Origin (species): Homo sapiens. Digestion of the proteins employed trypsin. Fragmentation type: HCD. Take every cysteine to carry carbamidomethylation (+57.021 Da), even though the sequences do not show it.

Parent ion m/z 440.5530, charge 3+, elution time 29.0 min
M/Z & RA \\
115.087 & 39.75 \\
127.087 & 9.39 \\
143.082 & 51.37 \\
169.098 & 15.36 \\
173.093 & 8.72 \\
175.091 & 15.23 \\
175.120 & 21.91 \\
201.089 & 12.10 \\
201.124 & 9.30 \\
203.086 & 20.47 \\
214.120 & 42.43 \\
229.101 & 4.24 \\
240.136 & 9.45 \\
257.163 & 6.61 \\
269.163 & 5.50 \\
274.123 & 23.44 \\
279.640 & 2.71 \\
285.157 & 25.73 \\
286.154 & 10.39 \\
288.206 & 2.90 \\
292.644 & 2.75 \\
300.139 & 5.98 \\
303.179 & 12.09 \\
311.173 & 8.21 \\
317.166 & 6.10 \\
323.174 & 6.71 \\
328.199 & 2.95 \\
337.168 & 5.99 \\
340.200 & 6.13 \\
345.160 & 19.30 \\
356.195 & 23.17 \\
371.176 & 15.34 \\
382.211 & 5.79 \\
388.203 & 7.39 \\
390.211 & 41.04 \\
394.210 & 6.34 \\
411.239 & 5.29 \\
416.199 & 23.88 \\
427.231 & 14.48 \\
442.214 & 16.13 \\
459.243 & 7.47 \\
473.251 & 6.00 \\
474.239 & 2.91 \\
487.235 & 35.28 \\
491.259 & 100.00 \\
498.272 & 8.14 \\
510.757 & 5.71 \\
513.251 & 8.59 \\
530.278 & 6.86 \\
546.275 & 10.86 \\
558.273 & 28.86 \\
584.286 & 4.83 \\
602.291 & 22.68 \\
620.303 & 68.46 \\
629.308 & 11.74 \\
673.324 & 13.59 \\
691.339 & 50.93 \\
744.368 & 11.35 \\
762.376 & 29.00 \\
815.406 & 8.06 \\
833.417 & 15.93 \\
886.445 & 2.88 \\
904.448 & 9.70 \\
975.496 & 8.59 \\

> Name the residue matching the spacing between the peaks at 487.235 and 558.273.
Spacing 71.038 -> alanine (A), residue mass 71.037.

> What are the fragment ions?
  175.120 y_1+ +R
  303.179 y_2+ +Q
  390.211 y_3+ +S
  491.259 y_4+ +T
  620.303 y_5+ +E
  691.339 y_6+ +A
  762.376 y_7+ +A
  833.417 y_8+ +A
  904.448 y_9+ +A
  975.496 y_10+ +A
  143.082 b_2+ +AA
  214.120 b_3+ +A
  345.160 b_4+ +M
  416.199 b_5+ +A
  487.235 b_6+ +A
  558.273 b_7+ +A
  629.308 b_8+ +A
  286.154 y_2-NH3+
  473.251 y_4-H2O+
  602.291 y_5-H2O+
  673.324 y_6-H2O+
  337.168 y_6-H2O++
  744.368 y_7-H2O+
  815.406 y_8-H2O+
  886.445 y_9-H2O+
  115.087 a_2+
  317.166 a_4+
  388.203 a_5+
  459.243 a_6+
  530.278 a_7+
  173.093 int(AE-CO)
  175.091 int(AM-CO)
  201.089 int(AE)
  203.086 int(AM)
  274.123 int(AAM)
  285.157 int(AAAA)

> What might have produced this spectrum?
AAAMAAAAAETSQR
Reliability: 99%